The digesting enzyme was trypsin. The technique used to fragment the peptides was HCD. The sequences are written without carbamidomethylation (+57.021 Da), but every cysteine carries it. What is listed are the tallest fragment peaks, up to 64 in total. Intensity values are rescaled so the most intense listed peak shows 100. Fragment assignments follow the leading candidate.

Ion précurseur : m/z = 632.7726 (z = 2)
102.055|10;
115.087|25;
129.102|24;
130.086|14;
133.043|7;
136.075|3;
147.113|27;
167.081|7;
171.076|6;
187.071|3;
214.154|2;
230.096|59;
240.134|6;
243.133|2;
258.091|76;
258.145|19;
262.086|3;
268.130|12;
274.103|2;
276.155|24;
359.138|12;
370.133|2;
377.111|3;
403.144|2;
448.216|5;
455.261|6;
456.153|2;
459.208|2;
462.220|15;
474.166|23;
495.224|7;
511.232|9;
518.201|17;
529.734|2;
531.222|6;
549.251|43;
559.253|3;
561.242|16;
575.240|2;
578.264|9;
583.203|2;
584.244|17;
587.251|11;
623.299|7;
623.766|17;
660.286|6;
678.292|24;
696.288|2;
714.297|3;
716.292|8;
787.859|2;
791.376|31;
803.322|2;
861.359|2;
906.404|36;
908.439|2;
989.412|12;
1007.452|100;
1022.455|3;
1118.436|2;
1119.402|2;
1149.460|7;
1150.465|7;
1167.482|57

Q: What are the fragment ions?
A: y1 +K = 147.113, y2 +E = 276.155, y4 +GE = 462.220, y5 +S = 549.251, y6 +E = 678.292, y7 +L = 791.376, y8 +D = 906.404, y9 +T = 1007.452, y10 +C = 1167.482, y10++ = 584.244, b2 +PC = 258.091, b3 +T = 359.138, b4 +D = 474.166, b5 +L = 587.251, b6 +E = 716.292, b7 +S = 803.322, b10 +GEE = 1118.436, y1-H2O = 129.102, y1-NH3 = 130.086, y2-H2O = 258.145, y6-H2O = 660.286, y9-H2O++ = 495.224, y10-NH3 = 1150.465, y10-H2O++ = 575.240, b4-H2O = 456.153, a2 = 230.096, a5 = 559.253, parent-H2O++ = 623.766, int GE = 187.071, int LE = 243.133, int CT = 262.086, int ESG = 274.103, int CTD = 377.111, int ESGE = 403.144, int TDLE = 459.208, immonium E = 102.055, immonium C(cam) = 133.043

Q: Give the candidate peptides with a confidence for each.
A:
1) PCTDLESGEEK, 0.99

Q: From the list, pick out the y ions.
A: y1, y2, y4, y5, y6, y7, y8, y9 and y10.

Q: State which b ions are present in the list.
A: b2, b3, b4, b5, b6, b7 and b10.

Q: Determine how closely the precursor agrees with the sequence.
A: The computed m/z is 632.7717; the error is therefore +1.4 ppm.

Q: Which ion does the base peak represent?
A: Assignment for m/z 1007.452: y9, i.e. the last 9 residues (TDLESGEEK), charge 1+.